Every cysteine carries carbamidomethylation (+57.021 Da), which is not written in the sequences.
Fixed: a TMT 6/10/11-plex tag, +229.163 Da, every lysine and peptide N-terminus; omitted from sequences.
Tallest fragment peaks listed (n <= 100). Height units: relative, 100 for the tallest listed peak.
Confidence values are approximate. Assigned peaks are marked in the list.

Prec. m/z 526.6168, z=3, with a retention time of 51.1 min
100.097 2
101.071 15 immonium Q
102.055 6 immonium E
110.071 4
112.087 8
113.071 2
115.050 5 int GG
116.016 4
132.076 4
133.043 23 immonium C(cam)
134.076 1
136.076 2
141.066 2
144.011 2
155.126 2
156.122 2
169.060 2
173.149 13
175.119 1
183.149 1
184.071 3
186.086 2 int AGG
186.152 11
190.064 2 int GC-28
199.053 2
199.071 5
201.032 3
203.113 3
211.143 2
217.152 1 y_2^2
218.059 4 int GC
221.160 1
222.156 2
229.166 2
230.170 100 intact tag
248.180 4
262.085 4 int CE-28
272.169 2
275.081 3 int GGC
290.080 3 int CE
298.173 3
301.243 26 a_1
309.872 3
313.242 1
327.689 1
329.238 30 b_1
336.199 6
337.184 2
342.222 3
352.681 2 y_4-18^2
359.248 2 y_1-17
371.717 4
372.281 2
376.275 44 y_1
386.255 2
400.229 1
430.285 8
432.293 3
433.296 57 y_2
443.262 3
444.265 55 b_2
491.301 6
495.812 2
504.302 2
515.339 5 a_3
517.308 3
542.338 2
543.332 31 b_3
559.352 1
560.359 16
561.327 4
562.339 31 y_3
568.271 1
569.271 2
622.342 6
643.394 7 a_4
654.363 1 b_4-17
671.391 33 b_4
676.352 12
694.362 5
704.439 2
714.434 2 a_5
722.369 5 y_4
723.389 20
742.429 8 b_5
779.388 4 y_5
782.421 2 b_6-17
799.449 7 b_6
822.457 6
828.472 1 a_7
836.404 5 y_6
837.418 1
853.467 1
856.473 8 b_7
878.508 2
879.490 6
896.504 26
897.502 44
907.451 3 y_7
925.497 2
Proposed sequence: VDVQAGGCEGK
Estimated probability: 0.99
Modified residues: only the fixed ones
Theoretical neutral mass: 1576.8285 Da
Precursor mass error: +0.1 ppm
Intensity explained: 63%
Backbone bonds with an ion: 10 of 10
Precursor neutral mass: 1576.829 Da

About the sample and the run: Organism: Bos taurus. Experimental condition: strain: Holstein; material: blood plasma. Protease: trypsin. The spectra were recorded on Q Exactive Plus.